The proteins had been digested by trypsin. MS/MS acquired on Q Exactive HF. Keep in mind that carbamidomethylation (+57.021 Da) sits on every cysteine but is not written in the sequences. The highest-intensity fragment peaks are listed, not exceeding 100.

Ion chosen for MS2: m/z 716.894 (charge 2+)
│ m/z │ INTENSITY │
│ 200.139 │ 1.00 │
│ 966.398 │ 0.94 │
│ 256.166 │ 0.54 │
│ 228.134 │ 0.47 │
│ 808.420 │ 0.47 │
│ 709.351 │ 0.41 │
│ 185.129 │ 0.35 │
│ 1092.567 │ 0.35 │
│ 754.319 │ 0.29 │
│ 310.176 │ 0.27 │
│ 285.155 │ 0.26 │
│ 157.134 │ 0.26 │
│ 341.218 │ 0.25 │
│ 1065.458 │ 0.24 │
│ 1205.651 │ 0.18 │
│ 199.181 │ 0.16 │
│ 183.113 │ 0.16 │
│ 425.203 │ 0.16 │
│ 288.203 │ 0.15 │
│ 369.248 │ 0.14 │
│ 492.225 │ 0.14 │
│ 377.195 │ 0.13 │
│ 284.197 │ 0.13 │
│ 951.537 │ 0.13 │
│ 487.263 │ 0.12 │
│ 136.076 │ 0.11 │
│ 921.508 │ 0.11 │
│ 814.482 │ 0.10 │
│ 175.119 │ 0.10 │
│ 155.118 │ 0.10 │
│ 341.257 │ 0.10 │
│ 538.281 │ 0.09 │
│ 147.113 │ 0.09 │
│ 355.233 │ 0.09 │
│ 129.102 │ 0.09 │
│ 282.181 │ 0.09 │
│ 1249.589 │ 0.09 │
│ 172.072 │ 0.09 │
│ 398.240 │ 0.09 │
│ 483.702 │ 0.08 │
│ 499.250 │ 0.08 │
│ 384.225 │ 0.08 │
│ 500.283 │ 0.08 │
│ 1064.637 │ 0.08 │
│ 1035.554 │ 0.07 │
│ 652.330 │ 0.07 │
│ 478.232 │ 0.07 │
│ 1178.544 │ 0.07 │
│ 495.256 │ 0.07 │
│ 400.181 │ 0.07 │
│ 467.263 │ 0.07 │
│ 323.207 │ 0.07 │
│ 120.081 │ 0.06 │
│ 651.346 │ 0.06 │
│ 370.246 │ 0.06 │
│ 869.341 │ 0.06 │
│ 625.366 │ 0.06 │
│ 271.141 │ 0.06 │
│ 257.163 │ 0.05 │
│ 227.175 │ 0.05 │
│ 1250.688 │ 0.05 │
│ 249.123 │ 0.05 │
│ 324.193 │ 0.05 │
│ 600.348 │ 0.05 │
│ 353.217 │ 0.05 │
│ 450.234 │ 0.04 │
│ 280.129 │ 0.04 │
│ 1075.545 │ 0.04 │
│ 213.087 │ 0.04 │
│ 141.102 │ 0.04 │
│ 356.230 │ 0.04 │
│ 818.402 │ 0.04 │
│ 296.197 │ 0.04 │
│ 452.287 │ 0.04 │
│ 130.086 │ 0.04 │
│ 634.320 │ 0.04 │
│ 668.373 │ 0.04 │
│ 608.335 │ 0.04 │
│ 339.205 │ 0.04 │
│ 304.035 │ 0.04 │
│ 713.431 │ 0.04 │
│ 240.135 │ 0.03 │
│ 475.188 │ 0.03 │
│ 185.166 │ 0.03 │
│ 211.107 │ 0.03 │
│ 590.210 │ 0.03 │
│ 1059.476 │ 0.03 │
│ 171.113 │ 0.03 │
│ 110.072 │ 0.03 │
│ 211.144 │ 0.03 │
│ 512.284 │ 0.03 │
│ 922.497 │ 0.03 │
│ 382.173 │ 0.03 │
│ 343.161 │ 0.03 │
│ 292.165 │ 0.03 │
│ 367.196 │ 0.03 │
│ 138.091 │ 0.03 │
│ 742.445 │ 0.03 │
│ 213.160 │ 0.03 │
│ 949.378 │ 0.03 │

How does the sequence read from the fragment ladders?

Precursor neutral mass is 1431.773 Da (m/z 716.894, charge state 2+).

y series, C-terminal residue first, counted from water plus a proton (19.018):
y1 147.113: +128.095 = K
y2 310.176: +163.063 = Y
y3 425.203: +115.027 = D
y4 538.281: +113.078 = L/I
y5 652.330: +114.049 = N
y6 709.351: +57.021 = G
y7 808.420: +99.069 = V
y8 921.508: +113.088 = L/I
y9 1035.554: +114.046 = N
y10 1092.567: +57.013 = G
y11 1205.651: +113.084 = L/I
From the last y ion to the whole peptide (MH+): 227.13 = a mass that would fit A + R, or L/I + N, or Q + V

The b-ion series, read from the N-terminus, with a start of 1.007 (one proton):
b2 228.134: +227.127 = a mass that would fit A + R, or L/I + N, or Q + V
b3 341.218: +113.084 = L/I
b4 398.240: +57.022 = G
b5 512.284: +114.044 = N
b6 625.366: +113.082 = L/I

These steps get as far as [227.127 Da]LGNLVGNLDYK, leaving the gaps open. Leu and Ile weigh the same, so both are written L.

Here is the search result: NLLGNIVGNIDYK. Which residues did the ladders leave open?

227.127: NL, 227.127 by calculation
Its calculated mass is 1431.772 Da, and the precursor gives 1431.773.

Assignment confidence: 0.99
Fragment annotation:
129.10 → y1-H2O
130.09 → y1-NH3
136.08 → Y immonium
147.11 → y1
200.14 → a2
211.11 → b2-NH3
228.13 → b2
271.14 → internal VGN
284.20 → internal LLG
285.16 → internal LGN
292.17 → y2-H2O
310.18 → y2
323.21 → b3-H2O
324.19 → b3-NH3
341.22 → b3
343.16 → internal NID
370.25 → a4
384.23 → internal GNIV
398.24 → b4
400.18 → internal GNID
425.20 → y3
495.26 → b5-NH3
512.28 → b5
538.28 → y4
608.34 → b6-NH3
625.37 → b6
634.32 → y5-H2O
652.33 → y5
709.35 → y6
808.42 → y7
921.51 → y8
1035.55 → y9
1075.55 → y10-NH3
1092.57 → y10
1205.65 → y11
Probably co-isolated: AIAIVPDFDDMAR, 2+, precursor 717.36. Ions: y1 175.12, b2 185.13, b3 256.17, b4 369.25, y3 377.20, y4 492.23, y6 754.32, y7 869.34, y8 966.40, y10 1178.54, y11 1249.59